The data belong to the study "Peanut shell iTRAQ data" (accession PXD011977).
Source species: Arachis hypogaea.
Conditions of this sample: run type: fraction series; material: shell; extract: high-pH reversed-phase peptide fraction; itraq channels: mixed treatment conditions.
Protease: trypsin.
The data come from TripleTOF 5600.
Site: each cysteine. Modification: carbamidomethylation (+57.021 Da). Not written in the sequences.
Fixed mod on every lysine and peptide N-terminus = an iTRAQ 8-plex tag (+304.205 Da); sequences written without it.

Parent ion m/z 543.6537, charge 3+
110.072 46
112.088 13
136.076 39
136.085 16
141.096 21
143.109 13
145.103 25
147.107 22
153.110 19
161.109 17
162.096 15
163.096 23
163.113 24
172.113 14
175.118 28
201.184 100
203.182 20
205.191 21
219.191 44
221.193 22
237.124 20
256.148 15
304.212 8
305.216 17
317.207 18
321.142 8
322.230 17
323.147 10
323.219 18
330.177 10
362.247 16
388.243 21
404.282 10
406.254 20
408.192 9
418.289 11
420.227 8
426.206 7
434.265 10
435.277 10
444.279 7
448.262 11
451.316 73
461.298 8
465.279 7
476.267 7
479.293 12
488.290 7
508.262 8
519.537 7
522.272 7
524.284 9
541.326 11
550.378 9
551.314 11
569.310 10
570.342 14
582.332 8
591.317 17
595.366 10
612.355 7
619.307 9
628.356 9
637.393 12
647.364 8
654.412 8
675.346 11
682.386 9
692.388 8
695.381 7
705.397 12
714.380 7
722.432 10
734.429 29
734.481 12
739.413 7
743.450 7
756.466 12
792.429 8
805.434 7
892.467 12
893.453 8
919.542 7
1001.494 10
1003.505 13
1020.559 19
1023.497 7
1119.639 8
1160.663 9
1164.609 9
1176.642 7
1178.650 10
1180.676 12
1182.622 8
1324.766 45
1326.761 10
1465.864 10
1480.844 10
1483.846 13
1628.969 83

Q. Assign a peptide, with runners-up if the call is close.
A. TYLGRPWK
Confidence: very high

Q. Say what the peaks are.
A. 451.316 (y1), 637.393 (y2), 734.429 (y3), 612.355 (y7^2+), 406.254 (b1), 569.310 (b2), 682.386 (b3), 739.413 (b4), 448.262 (b5^2+), 1178.650 (b7), 551.314 (b2-H2O), 488.290 (b6-NH3^2+), 1160.663 (b7-H2O), 541.326 (a2), 654.412 (a3), 1628.969 (precursor), 112.088 (imm(R-NH3)), 136.076 (imm(Y))

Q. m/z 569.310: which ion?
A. The peak at m/z 569.310 belongs to b2, i.e. the first 2 residues (TY), charge 1+.